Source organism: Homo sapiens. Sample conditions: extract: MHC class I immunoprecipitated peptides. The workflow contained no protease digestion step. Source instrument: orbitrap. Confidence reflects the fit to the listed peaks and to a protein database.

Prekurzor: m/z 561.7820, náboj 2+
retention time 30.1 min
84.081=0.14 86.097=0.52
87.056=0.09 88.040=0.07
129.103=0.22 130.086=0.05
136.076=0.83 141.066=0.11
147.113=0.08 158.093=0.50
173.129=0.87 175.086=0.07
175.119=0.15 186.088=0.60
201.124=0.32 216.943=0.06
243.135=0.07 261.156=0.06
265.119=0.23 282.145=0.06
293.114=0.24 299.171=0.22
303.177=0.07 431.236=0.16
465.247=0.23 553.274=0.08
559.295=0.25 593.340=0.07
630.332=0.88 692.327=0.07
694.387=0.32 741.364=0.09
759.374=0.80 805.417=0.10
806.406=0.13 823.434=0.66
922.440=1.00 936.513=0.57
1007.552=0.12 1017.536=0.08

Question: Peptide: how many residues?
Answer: Peptide length = 9 residues.

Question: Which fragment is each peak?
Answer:
86.10 imm L/I
136.08 imm Y
158.09 y1-NH3
173.13 a2
175.12 y1
201.12 b2
265.12 internal YE-CO
293.11 internal YE
303.18 y2
431.24 y3
559.30 y4
630.33 y5
692.33 b6
741.36 y6-H2O
759.37 y6
922.44 y7

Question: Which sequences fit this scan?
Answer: SLYEAQQQR
Chance of being right: 99%
Likely also present: NAIETKGFNK/2 at m/z 561.30, with y1 147.11, b2 186.09, y2 261.16, b3 299.17, y4 465.25, y5 593.34, y6 694.39, y7 823.43, y8 936.51, y9 1007.55